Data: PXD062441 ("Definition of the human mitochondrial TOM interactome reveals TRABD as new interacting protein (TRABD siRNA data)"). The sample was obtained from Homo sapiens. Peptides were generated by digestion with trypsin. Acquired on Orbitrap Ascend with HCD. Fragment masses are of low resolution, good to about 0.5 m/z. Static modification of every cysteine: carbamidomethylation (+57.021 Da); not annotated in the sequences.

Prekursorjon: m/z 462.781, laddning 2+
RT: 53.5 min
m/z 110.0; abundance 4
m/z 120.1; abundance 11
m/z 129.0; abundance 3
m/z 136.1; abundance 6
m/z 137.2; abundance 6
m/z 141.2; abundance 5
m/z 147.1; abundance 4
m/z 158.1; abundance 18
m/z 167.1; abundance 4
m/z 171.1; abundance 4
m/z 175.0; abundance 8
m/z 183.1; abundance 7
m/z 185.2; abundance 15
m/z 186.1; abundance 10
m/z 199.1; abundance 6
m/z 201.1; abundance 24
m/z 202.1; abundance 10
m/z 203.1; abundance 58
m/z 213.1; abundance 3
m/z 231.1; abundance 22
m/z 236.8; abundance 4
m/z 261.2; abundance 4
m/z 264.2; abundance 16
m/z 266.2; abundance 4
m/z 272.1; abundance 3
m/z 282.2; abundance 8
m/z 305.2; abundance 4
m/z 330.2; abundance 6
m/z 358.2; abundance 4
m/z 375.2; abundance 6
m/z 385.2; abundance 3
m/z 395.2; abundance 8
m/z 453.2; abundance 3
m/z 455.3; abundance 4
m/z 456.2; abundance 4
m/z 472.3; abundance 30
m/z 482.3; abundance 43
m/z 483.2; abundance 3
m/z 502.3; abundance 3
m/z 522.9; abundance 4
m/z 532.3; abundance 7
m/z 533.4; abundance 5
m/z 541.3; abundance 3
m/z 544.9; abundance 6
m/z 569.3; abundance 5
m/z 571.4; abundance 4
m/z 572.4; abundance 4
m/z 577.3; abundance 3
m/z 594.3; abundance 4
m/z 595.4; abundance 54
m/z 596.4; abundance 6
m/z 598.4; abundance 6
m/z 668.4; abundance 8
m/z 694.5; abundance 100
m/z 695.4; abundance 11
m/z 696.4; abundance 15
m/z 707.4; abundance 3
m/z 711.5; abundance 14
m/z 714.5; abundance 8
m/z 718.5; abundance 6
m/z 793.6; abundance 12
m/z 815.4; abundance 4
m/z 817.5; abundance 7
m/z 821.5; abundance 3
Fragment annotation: 185.2 [y1+], 203.1 [a2+], 213.1 [b2-H2O+], 231.1 [b2+], 264.2 [y2-H2O+], 282.2 [y2+], 330.2 [b3+], 395.2 [y3+], 482.3 [y4+], 483.2 [y4+ 13C], 502.3 [a5+], 577.3 [y5-H2O+], 595.4 [y5+], 596.4 [y5+ 13C], 694.5 [y6+], 695.4 [y6+ 13C], 793.6 [y7+]
Candidate: MVVLSLPR(+10)
Estimated confidence: very strong
Not ruled out: none close
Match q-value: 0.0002
Species: Homo sapiens
Observed mass: 923.547 Da
Order not shown by the fragments: none